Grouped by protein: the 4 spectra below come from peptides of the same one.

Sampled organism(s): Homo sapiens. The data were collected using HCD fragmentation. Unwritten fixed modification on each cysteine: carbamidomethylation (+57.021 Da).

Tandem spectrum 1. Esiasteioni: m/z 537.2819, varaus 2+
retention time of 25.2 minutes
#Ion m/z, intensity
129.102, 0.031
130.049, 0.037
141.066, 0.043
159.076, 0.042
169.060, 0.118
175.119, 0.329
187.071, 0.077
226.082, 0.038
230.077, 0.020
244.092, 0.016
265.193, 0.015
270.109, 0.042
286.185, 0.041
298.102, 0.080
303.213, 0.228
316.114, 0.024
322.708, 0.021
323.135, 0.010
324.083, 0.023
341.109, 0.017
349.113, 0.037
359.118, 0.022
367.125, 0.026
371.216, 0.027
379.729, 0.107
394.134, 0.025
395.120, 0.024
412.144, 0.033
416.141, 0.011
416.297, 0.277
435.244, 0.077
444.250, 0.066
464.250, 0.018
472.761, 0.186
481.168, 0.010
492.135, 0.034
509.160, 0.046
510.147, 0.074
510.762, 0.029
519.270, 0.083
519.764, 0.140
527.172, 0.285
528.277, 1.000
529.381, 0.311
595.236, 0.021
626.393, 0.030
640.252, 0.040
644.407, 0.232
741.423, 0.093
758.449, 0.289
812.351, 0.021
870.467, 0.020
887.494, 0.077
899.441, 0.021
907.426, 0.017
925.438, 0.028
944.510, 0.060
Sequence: EGENDLLKR
Assignment confidence: 99%
Other possibilities: n/a
Fragment assignments: [(528.277, "parent-H2O++"), (175.119, "y1"), (529.381, "y4"), (758.449, "y6"), (527.172, "b5-H2O"), (416.297, "y3"), (644.407, "y5"), (303.213, "y2"), (472.761, "y8++"), (169.060, "b2-H2O"), (379.729, "y6++"), (741.423, "y6-NH3"), (298.102, "b3-H2O"), (187.071, "b2"), (435.244, "y7-H2O++"), (887.494, "y7"), (444.250, "y7++"), (944.510, "y8"), (159.076, "a2"), (286.185, "y2-NH3"), (640.252, "b6-H2O"), (226.082, "internal EN-H2O"), (412.144, "b4-H2O"), (626.393, "y5-H2O"), (371.216, "y6-NH3++"), (316.114, "b3"), (359.118, "internal END"), (899.441, "b8"), (322.708, "y5++"), (230.077, "internal ND"), (870.467, "y7-NH3"), (464.250, "y8-NH3++"), (341.109, "internal END-H2O"), (244.092, "internal EN"), (265.193, "y4++"), (416.141, "internal GEND")]

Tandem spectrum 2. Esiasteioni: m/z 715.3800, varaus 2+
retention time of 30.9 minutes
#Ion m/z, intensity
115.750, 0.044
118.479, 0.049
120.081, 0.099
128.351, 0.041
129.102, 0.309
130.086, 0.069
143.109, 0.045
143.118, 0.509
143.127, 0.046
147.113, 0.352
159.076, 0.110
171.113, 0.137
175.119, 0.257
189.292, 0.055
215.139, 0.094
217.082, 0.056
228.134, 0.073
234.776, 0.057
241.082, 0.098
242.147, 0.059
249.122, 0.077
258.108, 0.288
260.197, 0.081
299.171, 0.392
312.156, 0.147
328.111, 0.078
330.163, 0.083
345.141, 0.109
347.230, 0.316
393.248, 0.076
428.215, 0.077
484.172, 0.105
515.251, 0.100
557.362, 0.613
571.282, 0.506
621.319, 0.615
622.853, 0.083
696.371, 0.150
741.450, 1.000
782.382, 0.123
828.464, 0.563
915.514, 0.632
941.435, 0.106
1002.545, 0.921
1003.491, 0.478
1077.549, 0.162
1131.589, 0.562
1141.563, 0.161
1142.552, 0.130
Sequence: GIQESSSPSPLSIK
Assignment confidence: 99%
Other possibilities: n/a
Fragment assignments: [(741.450, "y7"), (1002.545, "y10"), (915.514, "y9"), (621.319, "y12-H2O++"), (557.362, "y5"), (1131.589, "y11"), (143.118, "a2"), (299.171, "b3"), (147.113, "y1"), (347.230, "y3"), (129.102, "y1-H2O"), (258.108, "internal QE"), (171.113, "b2"), (345.141, "internal QES"), (515.251, "b5"), (260.197, "y2"), (428.215, "b4"), (130.086, "y1-NH3"), (217.082, "internal ES")]

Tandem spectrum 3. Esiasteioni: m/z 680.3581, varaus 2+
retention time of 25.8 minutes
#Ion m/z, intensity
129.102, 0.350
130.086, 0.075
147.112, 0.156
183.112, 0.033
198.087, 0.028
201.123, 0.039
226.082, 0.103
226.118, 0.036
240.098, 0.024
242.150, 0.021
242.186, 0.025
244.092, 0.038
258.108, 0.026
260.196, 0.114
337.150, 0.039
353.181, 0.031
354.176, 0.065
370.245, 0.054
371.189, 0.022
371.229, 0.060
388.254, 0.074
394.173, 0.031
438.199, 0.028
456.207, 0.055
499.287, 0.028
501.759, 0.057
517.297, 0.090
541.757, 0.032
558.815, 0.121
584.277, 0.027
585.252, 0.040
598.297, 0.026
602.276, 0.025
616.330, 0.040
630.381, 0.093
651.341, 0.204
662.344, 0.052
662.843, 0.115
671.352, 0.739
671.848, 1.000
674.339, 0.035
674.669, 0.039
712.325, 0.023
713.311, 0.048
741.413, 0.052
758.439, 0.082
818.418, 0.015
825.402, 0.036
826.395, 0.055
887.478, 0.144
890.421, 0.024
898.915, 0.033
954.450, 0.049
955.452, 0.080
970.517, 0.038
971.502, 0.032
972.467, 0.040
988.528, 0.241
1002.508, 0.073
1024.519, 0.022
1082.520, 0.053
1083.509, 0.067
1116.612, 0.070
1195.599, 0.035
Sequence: QDKTEQLEQLK
Assignment confidence: 99%
Other possibilities: n/a
Fragment assignments: [(671.848, "parent-NH3++"), (671.352, "parent-H2O++"), (129.102, "y1-H2O"), (988.528, "y8"), (147.112, "y1"), (887.478, "y7"), (558.815, "y9++"), (260.196, "y2"), (226.082, "b2-H2O"), (630.381, "y5"), (517.297, "y4"), (758.439, "y6"), (130.086, "y1-NH3"), (388.254, "y3"), (354.176, "b3-H2O"), (371.229, "y3-NH3"), (456.207, "b4-NH3"), (826.395, "b7-NH3"), (370.245, "y3-H2O"), (741.413, "y6-NH3"), (954.450, "b8-H2O"), (713.311, "b6-NH3"), (616.330, "y10++"), (585.252, "b5-NH3"), (972.467, "b8"), (970.517, "y8-H2O"), (244.092, "b2"), (825.402, "b7-H2O"), (1195.599, "b10-H2O"), (971.502, "y8-NH3"), (541.757, "b9-H2O++"), (353.181, "internal EQL-H2O"), (499.287, "y4-H2O"), (598.297, "b10-H2O++"), (258.108, "internal EQ"), (602.276, "b5"), (242.186, "y2-H2O"), (240.098, "internal EQ-H2O"), (712.325, "b6-H2O"), (371.189, "internal EQL"), (242.150, "internal QL")]

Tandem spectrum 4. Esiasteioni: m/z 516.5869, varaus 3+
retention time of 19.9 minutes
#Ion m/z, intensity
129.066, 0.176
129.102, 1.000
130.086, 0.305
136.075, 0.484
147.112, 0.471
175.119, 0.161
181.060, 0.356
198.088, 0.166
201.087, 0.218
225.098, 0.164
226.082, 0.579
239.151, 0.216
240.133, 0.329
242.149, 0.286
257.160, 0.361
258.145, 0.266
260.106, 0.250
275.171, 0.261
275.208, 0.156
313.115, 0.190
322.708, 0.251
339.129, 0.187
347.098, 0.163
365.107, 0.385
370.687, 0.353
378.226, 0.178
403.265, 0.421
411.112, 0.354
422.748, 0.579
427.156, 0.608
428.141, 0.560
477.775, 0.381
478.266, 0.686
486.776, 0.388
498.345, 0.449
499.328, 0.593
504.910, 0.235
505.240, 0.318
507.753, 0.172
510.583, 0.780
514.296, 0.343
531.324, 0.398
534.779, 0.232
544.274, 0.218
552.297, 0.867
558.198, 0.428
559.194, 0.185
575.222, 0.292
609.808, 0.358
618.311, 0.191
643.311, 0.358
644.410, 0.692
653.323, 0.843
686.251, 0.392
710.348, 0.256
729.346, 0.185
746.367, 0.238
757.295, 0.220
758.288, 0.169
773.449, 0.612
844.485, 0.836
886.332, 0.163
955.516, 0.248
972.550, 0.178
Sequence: QNSDMQAELQKKQ
Assignment confidence: 99%
Other possibilities: n/a
Fragment assignments: [(552.297, "y9++"), (653.323, "y11++"), (844.485, "y7"), (510.583, "parent-H2O+++"), (644.410, "y5"), (478.266, "y8-NH3++"), (773.449, "y6"), (427.156, "b4-H2O"), (226.082, "b2-NH3"), (422.748, "y7++"), (428.141, "b4-NH3"), (558.198, "b5-H2O"), (403.265, "y3"), (531.324, "y4"), (686.251, "b6-H2O"), (486.776, "y8++"), (477.775, "y8-H2O++"), (257.160, "y2-H2O"), (609.808, "y10++"), (514.296, "y4-NH3"), (242.149, "internal LQ"), (258.145, "y2-NH3"), (275.171, "y2"), (710.348, "y12++"), (322.708, "y5++"), (260.106, "internal MQ"), (955.516, "y8-NH3"), (757.295, "b7-H2O"), (201.087, "internal AE"), (313.115, "b3-NH3"), (378.226, "y6-H2O++"), (972.550, "y8"), (129.066, "y1-H2O"), (225.098, "b2-H2O"), (886.332, "b8-H2O")]

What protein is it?
Calcium-binding and coiled-coil domain-containing protein 2 (CALCOCO2, Q13137).

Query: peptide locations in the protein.
QNSDMQAELQKKQ (169-181), QDKTEQLEQLK (252-262), EGENDLLKR (332-340), GIQESSSPSPLSIK (382-395).

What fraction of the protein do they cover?
The peptides include 47 of the 446 residues of the protein (11%).